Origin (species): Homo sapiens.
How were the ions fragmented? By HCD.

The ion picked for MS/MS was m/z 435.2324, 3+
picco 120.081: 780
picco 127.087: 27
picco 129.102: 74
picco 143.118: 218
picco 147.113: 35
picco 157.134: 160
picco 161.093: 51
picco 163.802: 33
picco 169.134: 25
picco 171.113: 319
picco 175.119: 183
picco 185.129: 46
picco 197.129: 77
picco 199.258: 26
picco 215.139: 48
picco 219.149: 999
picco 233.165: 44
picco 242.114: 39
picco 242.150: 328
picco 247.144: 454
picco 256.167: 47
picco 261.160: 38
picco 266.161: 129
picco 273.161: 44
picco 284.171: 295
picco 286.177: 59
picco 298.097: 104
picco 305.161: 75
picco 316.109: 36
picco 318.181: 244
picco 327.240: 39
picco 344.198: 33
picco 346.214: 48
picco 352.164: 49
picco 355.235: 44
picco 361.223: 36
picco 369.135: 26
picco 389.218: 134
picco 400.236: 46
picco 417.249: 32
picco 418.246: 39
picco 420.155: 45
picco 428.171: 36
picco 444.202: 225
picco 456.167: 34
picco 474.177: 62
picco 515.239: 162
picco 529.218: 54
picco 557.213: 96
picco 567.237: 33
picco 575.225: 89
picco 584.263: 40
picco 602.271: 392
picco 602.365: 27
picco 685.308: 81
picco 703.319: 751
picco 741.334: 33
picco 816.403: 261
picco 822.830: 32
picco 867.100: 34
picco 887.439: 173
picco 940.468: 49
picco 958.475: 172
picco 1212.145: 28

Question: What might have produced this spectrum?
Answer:
  VFVAAITSAC(+57.02)HK, probability 99%

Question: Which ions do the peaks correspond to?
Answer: 120.081 [imm. F], 129.102 [y1-H2O], 143.118 [internal VA-CO], 147.113 [y1], 157.134 [internal AI-CO], 171.113 [internal VA], 185.129 [internal AI], 197.129 [internal IT-H2O], 215.139 [internal IT], 219.149 [a2], 242.150 [internal VAA], 247.144 [b2], 256.167 [internal AAI], 266.161 [y2-H2O], 284.171 [y2], 286.177 [internal AIT], 298.097 [internal C(+57.02)H], 318.181 [internal FVA], 346.214 [b3], 352.164 [y6²⁺], 355.235 [internal VAAI], 369.135 [internal AC(+57.02)H], 389.218 [internal FVAA], 417.249 [b4], 420.155 [internal TSAC(+57.02)], 444.202 [y3], 456.167 [internal SAC(+57.02)H], 515.239 [y4], 584.263 [y5-H2O], 602.271 [y5], 685.308 [y6-H2O], 703.319 [y6], 816.403 [y7], 887.439 [y8], 940.468 [y9-H2O], 958.475 [y9]

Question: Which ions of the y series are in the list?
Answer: y1, y2, y3, y4, y5, y6, y7, y8 and y9.

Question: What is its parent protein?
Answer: Protein S100-P (S100P, P25815), residues 76 to 87.

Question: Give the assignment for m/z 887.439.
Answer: mz=887.439; ion=y8; description=the last 8 residues (AITSACHK), charge 1+

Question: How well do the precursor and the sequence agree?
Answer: The m/z should be 435.2324 in theory, so the error is -0.1 ppm.